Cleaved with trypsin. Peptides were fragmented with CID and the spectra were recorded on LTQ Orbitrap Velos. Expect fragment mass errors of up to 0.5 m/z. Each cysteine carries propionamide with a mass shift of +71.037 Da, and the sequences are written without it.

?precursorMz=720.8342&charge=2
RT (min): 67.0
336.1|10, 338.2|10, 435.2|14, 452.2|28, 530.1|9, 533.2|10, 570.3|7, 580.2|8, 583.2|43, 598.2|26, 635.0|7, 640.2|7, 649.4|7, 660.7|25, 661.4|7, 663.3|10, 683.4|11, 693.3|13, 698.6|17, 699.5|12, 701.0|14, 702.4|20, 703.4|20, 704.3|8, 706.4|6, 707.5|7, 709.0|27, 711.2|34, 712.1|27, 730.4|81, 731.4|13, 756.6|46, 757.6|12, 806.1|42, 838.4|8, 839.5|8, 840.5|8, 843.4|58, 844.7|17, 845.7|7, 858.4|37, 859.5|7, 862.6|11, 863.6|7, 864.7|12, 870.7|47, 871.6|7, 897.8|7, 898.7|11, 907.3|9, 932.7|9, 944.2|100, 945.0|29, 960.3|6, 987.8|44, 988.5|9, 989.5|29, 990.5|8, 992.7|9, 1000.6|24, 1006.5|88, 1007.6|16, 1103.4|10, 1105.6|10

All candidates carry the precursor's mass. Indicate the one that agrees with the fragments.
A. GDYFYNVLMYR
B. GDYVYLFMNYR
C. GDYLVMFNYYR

Chosen: B (GDYVYLFMNYR). Matched b and y ions per candidate: 6 for A, 15 for B and 6 for C.

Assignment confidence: near certain
Peak annotations:
y7: 1006.5
y5: 730.4
y6: 843.4
y4: 583.2
b7: 858.4
b6: 711.2
b8: 989.5
y3: 452.2
b5: 598.2
y7 M+1: 1007.6
b4: 435.2
b6-H2O: 693.3
y5 M+1: 731.4
a6 or y10-H2O(2+): 683.4
y2: 338.2
b9: 1103.4
b3: 336.1
y8: 1105.6
b5-H2O: 580.2
b8 M+1: 990.5
y9(2+): 635.0
b7 M+1: 859.5
a5: 570.3